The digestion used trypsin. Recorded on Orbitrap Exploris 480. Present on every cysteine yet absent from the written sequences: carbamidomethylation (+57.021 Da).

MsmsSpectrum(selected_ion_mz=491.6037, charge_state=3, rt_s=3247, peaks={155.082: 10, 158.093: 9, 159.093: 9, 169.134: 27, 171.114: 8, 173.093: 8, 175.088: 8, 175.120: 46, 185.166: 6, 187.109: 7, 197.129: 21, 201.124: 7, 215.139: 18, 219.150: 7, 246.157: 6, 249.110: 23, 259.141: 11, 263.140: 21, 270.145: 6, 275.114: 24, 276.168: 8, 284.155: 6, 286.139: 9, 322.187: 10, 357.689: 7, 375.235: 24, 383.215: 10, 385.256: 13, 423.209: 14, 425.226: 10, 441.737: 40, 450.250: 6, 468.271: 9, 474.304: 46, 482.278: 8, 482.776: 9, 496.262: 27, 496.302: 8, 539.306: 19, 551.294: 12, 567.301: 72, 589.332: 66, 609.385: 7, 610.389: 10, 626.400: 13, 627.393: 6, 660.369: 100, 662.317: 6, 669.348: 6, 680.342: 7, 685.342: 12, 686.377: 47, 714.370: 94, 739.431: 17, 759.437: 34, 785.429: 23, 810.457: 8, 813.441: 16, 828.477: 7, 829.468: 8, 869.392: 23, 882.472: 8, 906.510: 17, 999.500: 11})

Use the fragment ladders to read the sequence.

The precursor at m/z 491.6037, charge 3+, has a neutral mass of 1471.789 Da.

With water plus a proton (19.018) as the starting point, the y ladder from the C-terminus reads:
y1 175.120: +156.102 = R
y2 276.168: +101.048 = T
y3 375.235: +99.067 = V
y4 474.304: +99.069 = V
y5 589.332: +115.028 = D
y6 660.369: +71.037 = A
y7 759.437: +99.068 = V
y8 906.510: +147.073 = F
Between the last y ion and the whole peptide (MH+): 566.29 = residues left unassigned

The b-ion series, read from the N-terminus, with a start of 1.007 (one proton):
b? 425.226: +424.219 = residues left unassigned
b? 496.262: +71.036 = A
b? 567.301: +71.039 = A
b? 714.370: +147.069 = F
b? 813.441: +99.071 = V
b? 999.500: +186.059 = maybe A + D, or E + G; order not shown

What the steps support is [gap 424.219]AAFVADVVTR; they leave the rest open.

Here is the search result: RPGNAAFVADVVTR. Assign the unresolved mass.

424.219 Da is RPGN, whose residues add up to 424.218.
Peptide mass: 1471.790 Da (calculated).

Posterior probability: 0.99
Marked peaks:
y1: 175.120
y2: 276.168
y3: 375.235
y4: 474.304
y5: 589.332
y6: 660.369
y7: 759.437
y8: 906.510
b4: 425.226
b5: 496.262
b6: 567.301
b6²⁺: 284.155
b7: 714.370
b7²⁺: 357.689
b8: 813.441
b10: 999.500
y1-NH3: 158.093
y2-NH3: 259.141
a5: 468.271
a6: 539.306
a7: 686.377
internal-PG: 155.082
internal-VA: 171.114
internal-VT: 201.124
internal-VAD: 286.139